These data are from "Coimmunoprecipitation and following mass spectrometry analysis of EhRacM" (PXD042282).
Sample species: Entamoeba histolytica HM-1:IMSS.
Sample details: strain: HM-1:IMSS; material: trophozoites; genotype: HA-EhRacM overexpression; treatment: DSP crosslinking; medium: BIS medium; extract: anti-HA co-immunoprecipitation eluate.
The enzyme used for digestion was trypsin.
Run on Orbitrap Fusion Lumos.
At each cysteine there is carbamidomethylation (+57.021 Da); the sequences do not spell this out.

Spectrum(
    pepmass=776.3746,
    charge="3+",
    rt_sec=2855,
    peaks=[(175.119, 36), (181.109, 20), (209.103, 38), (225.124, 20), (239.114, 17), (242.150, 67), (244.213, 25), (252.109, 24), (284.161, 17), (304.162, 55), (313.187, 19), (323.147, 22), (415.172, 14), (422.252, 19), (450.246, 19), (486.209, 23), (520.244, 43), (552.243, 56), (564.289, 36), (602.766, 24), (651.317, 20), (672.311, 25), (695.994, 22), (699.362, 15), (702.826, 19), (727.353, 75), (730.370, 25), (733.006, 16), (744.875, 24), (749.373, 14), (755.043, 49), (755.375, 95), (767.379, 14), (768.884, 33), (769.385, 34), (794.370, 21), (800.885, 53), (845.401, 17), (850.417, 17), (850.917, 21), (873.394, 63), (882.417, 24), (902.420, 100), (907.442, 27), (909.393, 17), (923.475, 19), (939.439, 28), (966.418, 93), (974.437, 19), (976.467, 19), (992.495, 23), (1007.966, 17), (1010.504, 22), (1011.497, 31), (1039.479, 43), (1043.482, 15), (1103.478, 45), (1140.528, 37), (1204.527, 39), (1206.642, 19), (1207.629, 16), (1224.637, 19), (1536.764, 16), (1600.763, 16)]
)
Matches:
#1 LQAHNYPVSITHGDLTM(ox)EER, 0.99
Monoisotopic mass: 2326.1012 Da | Bond coverage: 14 of 19 | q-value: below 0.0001 | From protein: RNA helicase (EHI_093900, C4LYI1) | Residues: 277-296 | Species: Entamoeba histolytica
Ions assigned:
- 902.420: y8-64
- 755.375: precursor-64^3 iso1
- 966.418: y8
- 727.353: b6
- 242.150: b2
- 552.243: y9^2
- 304.162: y2
- 800.885: y14^2
- 755.043: precursor-64^3
- 1103.478: y9
- 520.244: y9-64^2
- 1039.479: y9-64
- 1204.527: y10
- 209.103: internal AH
- 1140.528: y10-64
- 175.119: y1
- 564.289: b5
- 769.385: y14-64^2 iso1
- 768.884: y14-64^2
- 939.439: y16^2
- 907.442: y16-64^2
- 672.311: y17^3
- 730.370: y6-64
- 882.417: y15^2
- 252.109: internal HN
- 602.766: y10^2
- 992.495: b9-18
- 486.209: internal AHNY
- 1010.504: b9
- 323.147: internal AHN
- 695.994: y18^3
- 850.917: y15-64^2 iso1
- 794.370: y6
- 181.109: internal AH-28
- 225.124: b2-17
- 422.252: a4
- 923.475: b8
- 450.246: b4
- 1224.637: b11
- 702.826: y12^2
- 313.187: b3
- 239.114: internal TH
- 850.417: y15-64^2
- 909.393: y7
- 284.161: internal PVS
- 845.401: y7-64
- 1007.966: y17^2
- 1536.764: y14-64
- 1600.763: y14
- 699.362: a6
- 1043.482: y18^2
- 415.172: internal HNY
- 767.379: b14^2